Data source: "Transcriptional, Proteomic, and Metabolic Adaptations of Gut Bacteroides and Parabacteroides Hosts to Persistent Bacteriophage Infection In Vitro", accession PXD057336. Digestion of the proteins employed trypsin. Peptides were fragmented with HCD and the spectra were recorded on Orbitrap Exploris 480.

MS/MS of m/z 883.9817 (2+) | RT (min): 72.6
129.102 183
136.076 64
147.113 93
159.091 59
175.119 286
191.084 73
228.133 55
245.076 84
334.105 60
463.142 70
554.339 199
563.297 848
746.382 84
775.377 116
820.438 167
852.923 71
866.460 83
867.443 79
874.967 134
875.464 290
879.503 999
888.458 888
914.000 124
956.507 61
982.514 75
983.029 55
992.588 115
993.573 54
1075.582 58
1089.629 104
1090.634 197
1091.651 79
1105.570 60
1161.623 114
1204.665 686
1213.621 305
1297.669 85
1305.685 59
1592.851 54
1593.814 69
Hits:
* GLVQRPIDLPDGSMIR, probability 90%
Modified residues: none; Chemical formula: C76H131N23O23S; Intensity explained: 66%; Bonds covered: 5 of 15
Fragment ions:
* 175.119 = y1+
* 228.133 = internal-VQ
* 554.339 = b5+
* 563.297 = y5+
* 775.377 = y7+
* 875.464 = p-NH3++
* 879.503 = b8+
* 888.458 = y8+
* 992.588 = b9+
* 1204.665 = b11+
* 1213.621 = y11+
* 1592.851 = b15+